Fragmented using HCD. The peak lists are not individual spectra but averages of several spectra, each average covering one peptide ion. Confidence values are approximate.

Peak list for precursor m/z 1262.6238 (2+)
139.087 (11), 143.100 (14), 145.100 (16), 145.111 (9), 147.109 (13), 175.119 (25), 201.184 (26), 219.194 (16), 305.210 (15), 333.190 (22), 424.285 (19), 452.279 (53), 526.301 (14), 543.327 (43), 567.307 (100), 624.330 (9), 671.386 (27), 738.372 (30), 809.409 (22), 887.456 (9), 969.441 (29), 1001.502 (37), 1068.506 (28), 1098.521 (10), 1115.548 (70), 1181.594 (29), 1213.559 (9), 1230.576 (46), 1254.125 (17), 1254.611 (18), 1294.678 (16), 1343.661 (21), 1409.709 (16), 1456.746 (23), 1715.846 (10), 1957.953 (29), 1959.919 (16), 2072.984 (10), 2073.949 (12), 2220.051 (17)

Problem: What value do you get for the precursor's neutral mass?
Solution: In daltons, 2523.233, from (m/z − 1.00728) × 2.

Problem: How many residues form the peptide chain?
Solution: The peptide has 20 residues.

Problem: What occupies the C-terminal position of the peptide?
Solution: Arginine, symbol R.

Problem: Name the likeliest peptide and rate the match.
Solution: (+304.21)-FDGNAC(+57.02)VLLN(+0.98)NNSEQPIGTR (almost certain)

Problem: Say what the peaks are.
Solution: [(567.31, "b2"), (1115.55, "y10"), (452.28, "b1"), (1230.58, "y11"), (543.33, "y5"), (1001.50, "y9"), (738.37, "b4"), (1181.59, "b8"), (969.44, "b6"), (1957.95, "y18"), (1068.51, "b7"), (671.39, "y6"), (175.12, "y1"), (1456.75, "y13"), (809.41, "b5"), (333.19, "y3"), (1343.66, "y12"), (424.29, "a1"), (1254.61, "precursor-NH3++ 13C"), (1254.13, "precursor-NH3++"), (1294.68, "b9"), (1409.71, "b10"), (305.21, "intact tag"), (526.30, "y5-NH3"), (1715.85, "y15"), (2072.98, "y19"), (1098.52, "y10-NH3"), (624.33, "b3"), (887.46, "y8"), (1213.56, "y11-NH3")]

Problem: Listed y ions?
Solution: y1, y3, y5, y6, y8, y9, y10, y11, y12, y13, y15, y18 and y19.

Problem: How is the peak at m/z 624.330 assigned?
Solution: It is b3 at m/z 624.330: the first 3 residues (FDG), charge 1+.

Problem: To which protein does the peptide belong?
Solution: Large ribosomal subunit protein uL14 (rplN, P0ADY3), residues 79 to 98.

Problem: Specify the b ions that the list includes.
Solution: b1, b2, b3, b4, b5, b6, b7, b8, b9 and b10.